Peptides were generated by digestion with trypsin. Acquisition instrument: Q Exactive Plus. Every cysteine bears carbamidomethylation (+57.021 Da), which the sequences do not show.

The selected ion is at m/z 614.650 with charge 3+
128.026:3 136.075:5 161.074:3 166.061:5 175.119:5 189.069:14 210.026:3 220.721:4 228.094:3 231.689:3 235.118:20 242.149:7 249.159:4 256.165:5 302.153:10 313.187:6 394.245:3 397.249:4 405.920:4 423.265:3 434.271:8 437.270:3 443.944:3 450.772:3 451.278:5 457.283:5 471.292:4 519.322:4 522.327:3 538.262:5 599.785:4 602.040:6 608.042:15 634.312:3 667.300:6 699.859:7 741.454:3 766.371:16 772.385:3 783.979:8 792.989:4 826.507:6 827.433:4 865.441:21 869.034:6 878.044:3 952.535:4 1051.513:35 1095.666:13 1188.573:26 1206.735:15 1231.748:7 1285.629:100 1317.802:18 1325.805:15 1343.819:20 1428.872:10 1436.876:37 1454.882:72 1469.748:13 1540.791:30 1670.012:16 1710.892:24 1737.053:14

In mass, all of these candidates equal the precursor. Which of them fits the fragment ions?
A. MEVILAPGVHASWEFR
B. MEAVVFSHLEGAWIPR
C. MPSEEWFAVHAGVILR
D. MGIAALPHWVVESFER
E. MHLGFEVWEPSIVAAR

Result: D, MGIAALPHWVVESFER. b and y ions matched to peaks: 2 for A, 2 for B, 2 for C, 15 for D and 2 for E.

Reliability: almost certain
Fragment annotation: 161.074 is a2 | 175.119 is y1 | 189.069 is b2 | 235.118 is int PH | 242.149 is int GIA | 256.165 is int IAA | 302.153 is b3 | 313.187 is int GIAA | 538.262 is y4 | 634.312 is y10-H2O 2+ | 667.300 is y5 | 699.859 is y11 2+ | 766.371 is y6 | 827.433 is y14 2+ | 865.441 is y7 | 1051.513 is y8 | 1188.573 is y9 | 1285.629 is y10 | 1469.748 is y12 | 1540.791 is y13 | 1710.892 is y15